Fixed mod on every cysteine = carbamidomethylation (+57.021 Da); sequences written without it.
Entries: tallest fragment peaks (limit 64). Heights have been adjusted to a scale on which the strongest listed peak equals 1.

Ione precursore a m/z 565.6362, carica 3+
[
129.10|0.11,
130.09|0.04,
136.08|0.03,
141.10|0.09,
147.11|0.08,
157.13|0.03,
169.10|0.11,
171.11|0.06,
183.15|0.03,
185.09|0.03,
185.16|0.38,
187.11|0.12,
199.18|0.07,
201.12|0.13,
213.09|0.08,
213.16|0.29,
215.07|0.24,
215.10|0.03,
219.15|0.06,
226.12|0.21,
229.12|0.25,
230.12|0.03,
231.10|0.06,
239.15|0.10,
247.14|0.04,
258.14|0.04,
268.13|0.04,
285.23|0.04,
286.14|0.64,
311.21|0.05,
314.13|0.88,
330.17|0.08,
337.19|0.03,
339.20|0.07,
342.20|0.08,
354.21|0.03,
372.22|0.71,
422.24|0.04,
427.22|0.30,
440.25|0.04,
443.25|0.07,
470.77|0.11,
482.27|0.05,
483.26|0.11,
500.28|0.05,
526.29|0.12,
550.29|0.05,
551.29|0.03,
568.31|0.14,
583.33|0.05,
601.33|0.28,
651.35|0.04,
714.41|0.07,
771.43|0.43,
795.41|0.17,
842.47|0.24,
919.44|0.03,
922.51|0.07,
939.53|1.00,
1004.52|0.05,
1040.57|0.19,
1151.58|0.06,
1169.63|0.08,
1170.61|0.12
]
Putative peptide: [Acetyl]-GDVLVETPAGLTQPQK (prob. 0.99)
Modified residues: acetylation on the N-terminus
Calculated mass: 1693.8887 Da
Bond coverage: 13 of 15
From protein: 26S proteasome regulatory subunit 6B homolog (SMACR_03700, A0A8S9A389)
Location: 2-17
Species: Sordaria macrospora
Neutral mass: 1693.887 Da
Peak assignments: y1-H2O (129.10), y1-NH3 (130.09), int(PA-CO) (141.10), y1 (147.11), int(PA) (169.10), int(GL) (171.11), int(VL-CO) (185.16), int(DV-CO) (187.11), int(VE-CO) (201.12), int(ET-H2O) (213.09), int(VL) (213.16), b2 (215.07), int(DV) (215.10), int(QP) (226.12), int(VE) (229.12), int(TQ) (230.12), int(ET) (231.10), y2-NH3 (258.14), a3 (286.14), b3 (314.13), int(VET) (330.17), int(PAGL) (339.20), int(LVE) (342.20), y3-H2O (354.21), y3 (372.22), b4 (427.22), int(LTQP) (440.25), int(LVET) (443.25), y4-H2O (482.27), y4-NH3 (483.26), y4 (500.28), b5 (526.29), int(PAGLTQ) (568.31), y5 (601.33), y6 (714.41), y7 (771.43), y8 (842.47), y9 (939.53), y10 (1040.57)

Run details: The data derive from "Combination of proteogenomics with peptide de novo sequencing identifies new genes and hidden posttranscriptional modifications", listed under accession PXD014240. Sample from Sordaria macrospora. The sample: strain: R19027 (wild type); genotype: wild type; genome: PRJNA391581; material: mycelium; time: 7 days; medium: BMM liquid medium; method: trypsin digestion, pH 8. Enzyme used for proteolysis: trypsin.